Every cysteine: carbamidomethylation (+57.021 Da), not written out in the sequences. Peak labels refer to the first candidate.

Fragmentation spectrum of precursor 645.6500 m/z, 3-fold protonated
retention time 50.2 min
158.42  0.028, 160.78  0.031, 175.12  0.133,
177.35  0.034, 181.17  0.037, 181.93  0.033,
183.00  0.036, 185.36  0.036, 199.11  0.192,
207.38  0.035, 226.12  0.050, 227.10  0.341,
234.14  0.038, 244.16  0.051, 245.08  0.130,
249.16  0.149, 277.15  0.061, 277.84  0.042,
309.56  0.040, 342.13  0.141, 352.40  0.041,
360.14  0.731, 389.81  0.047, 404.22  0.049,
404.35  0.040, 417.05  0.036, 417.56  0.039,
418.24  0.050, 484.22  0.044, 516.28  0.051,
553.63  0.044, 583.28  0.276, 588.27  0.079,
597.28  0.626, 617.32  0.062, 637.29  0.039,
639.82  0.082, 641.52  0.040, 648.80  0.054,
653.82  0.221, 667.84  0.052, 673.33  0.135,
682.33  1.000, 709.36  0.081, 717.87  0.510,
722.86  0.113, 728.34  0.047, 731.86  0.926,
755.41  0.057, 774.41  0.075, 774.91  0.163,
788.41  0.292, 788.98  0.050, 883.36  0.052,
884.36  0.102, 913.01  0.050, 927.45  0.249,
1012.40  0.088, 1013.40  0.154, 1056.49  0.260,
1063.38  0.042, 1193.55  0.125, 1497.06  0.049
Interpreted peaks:
- y3+ +PED, 360.14
- b6+, 755.41
- b8+ +GD, 927.45
- b9+ +E, 1056.49
- b10+ +H, 1193.55
- b10++, 597.28
- b11++ +I, 653.82
- b12++ +G, 682.33
- b13++ +V, 731.86
- b14++ +I, 788.41
- y2-H2O+, 245.08
- y3-H2O+, 342.13
- b10-H2O++, 588.27
- b12-H2O++, 673.33
- b13-H2O++, 722.86
- int(PE-CO), 199.11
- int(PE), 227.10
Proposed sequence: ELREQVGDEHIGVIPED - confident
Chemical formula: C82H131N23O31; Monoisotopic mass: 1933.9381 Da; Termini: one end was not made by the enzyme

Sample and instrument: Enzyme used for proteolysis: trypsin. Acquisition: HCD on Orbitrap Fusion Lumos.